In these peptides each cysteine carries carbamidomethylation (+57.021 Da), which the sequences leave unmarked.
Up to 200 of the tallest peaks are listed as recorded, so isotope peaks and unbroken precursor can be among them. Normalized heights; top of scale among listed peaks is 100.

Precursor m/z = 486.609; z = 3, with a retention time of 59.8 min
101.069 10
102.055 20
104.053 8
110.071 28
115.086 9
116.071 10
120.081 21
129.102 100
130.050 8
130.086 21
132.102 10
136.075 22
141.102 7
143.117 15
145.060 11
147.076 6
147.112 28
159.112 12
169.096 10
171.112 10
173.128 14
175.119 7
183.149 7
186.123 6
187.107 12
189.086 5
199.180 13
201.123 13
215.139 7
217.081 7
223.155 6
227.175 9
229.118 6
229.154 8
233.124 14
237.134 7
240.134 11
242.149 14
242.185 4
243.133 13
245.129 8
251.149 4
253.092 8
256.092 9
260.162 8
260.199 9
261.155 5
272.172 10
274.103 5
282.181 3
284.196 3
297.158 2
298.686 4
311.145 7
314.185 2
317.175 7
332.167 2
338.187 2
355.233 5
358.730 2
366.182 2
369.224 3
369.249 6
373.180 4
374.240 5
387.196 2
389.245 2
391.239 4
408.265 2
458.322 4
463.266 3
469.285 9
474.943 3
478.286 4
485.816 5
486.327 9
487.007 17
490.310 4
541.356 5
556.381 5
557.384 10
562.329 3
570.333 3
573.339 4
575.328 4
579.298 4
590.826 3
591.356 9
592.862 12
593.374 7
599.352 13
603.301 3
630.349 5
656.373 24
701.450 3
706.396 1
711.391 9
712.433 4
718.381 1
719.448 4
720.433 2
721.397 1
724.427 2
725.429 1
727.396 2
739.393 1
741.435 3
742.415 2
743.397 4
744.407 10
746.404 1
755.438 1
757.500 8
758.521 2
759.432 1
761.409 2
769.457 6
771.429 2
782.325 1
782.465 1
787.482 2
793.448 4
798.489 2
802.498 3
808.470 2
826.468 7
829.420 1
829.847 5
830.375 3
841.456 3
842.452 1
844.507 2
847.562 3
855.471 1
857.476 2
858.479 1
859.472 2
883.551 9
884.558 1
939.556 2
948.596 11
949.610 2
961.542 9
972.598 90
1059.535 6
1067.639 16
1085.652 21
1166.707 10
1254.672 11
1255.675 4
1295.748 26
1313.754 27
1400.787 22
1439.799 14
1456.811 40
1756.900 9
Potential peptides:
#1 GSEVHTKKTVMIK, 0.99
Molecular formula: C63H112N18O19S; Calculated monoisotopic mass: 1456.8072 Da; Bond coverage: 11 of 12; Source protein: Desmin (Des, P31001); Protein positions: 436-448; Species: Mus musculus; Precursor neutral mass: 1456.805 Da
Explained peaks: 102.055 -> imm(E), 104.053 -> imm(M), 110.071 -> imm(H), 129.102 -> y1-H2O, 130.086 -> y1-NH3, 145.060 -> b2, 147.112 -> y1, 242.185 -> y2-H2O, 256.092 -> b3-H2O, 260.199 -> y2, 274.103 -> b3, 391.239 -> y3, 490.310 -> y4, 573.339 -> y5-H2O, 591.356 -> y5, 592.862 -> y10++, 701.450 -> y6-H2O, 719.448 -> y6, 948.596 -> y8, 1067.639 -> y9-H2O, 1085.652 -> y9, 1166.707 -> y10-H2O, 1295.748 -> y11-H2O, 1313.754 -> y11, 1400.787 -> y12

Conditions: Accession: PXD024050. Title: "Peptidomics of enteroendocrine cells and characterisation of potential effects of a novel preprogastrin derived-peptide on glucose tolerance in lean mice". The analysed material came from Mus musculus. The analysis was done without digesting the sample with a protease. Spectra were acquired on Q Exactive.